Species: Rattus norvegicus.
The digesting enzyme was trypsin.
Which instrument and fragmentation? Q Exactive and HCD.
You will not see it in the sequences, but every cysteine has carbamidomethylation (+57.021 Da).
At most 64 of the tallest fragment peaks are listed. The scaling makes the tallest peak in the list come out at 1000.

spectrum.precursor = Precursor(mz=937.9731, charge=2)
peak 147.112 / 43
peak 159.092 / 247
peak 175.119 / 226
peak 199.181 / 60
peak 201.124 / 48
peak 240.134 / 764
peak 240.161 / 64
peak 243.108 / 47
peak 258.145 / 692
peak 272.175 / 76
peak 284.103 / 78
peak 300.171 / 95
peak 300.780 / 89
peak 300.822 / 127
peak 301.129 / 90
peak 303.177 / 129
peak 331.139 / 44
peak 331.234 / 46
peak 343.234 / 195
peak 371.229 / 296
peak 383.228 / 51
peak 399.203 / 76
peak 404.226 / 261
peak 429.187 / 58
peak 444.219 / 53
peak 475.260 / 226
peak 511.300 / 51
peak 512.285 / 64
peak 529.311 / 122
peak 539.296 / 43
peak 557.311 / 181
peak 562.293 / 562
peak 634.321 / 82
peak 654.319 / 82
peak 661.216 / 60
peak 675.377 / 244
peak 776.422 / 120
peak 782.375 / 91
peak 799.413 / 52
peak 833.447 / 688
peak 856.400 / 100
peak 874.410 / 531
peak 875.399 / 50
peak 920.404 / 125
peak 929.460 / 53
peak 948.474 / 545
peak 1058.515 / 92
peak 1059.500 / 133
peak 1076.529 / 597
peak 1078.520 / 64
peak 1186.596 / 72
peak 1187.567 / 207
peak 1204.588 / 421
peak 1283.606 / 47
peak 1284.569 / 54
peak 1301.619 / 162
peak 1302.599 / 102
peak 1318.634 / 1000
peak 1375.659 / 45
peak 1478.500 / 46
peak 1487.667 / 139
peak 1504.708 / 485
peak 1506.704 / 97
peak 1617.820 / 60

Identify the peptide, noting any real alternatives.
GSLLWNQQDGTLSATQR
Estimated probability: 0.99

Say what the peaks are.
175.119 -> y1, 303.177 -> y2, 404.226 -> y3, 475.260 -> y4, 562.293 -> y5, 675.377 -> y6, 776.422 -> y7, 833.447 -> y8, 948.474 -> y9, 1076.529 -> y10, 1204.588 -> y11, 1318.634 -> y12, 1504.708 -> y13, 1617.820 -> y14, 258.145 -> b3, 371.229 -> b4, 557.311 -> b5, 799.413 -> b7, 1058.515 -> y10-H2O, 1059.500 -> y10-NH3, 1186.596 -> y11-H2O, 1187.567 -> y11-NH3, 1301.619 -> y12-NH3, 1487.667 -> y13-NH3, 240.134 -> b3-H2O, 539.296 -> b5-H2O, 654.319 -> b6-NH3, 782.375 -> b7-NH3, 343.234 -> a4, 529.311 -> a5, 929.460 -> prec-NH3++, 201.124 -> int. SL, 243.108 -> int. NQ, 272.175 -> int. LW-CO, 300.171 -> int. LW, 301.129 -> int. WN, 429.187 -> int. WNQ, 159.092 -> imm W

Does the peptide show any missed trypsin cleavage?
None present.

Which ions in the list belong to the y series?
y1, y2, y3, y4, y5, y6, y7, y8, y9, y10, y11, y12, y13 and y14.

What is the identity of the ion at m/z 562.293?
The ion at m/z 562.293 is y5, corresponding to the last 5 residues (SATQR), charge 1+.

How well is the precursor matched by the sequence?
The calculated m/z equals 937.9714; accordingly, the error equals +1.8 ppm.